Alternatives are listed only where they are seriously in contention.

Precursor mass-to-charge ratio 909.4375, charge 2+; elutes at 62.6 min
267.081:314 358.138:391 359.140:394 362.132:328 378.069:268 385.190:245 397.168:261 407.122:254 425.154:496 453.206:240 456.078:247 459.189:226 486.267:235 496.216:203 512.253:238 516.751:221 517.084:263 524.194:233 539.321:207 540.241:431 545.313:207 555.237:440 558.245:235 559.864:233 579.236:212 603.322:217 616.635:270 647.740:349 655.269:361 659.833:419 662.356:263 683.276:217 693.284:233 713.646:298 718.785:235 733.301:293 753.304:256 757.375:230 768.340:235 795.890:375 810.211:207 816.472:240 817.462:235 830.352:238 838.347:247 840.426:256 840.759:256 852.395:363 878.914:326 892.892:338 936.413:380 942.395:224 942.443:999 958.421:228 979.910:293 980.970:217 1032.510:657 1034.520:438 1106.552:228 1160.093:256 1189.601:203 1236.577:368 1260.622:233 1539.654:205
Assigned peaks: 545.313 y5, 1032.510 y9, 516.751 y9++, 1260.622 y11, 358.138 b3, 459.189 b4, 558.245 b5, 540.241 b5-H2O, 655.269 b6-H2O, 768.340 b7-H2O
Plausible peptides:
* NQDTVDLPNFEAAIDR | high
Mods: none; Formula: C77H120N22O29; Monoisotopic mass: 1816.8592 Da; Precursor error: +0.7 ppm; Bonds covered: 5 of 15; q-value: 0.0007; Protein: AAA+ ATPase domain-containing protein (CHLRE_01g019850v5, A0A2K3E613); Residues: 616-631; Species: Chlamydomonas reinhardtii; Order not fixed by the main ion series: N1-D3, D6-L7, P8-E11, A12-R16

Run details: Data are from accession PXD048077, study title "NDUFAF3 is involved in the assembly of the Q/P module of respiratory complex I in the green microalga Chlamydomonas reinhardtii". Species: Chlamydomonas reinhardtii. Recorded for this sample: material: purified mitochondria; extract: immunoprecipitation eluate. The protein sample was treated with trypsin for digestion. MS instrument: Q Exactive.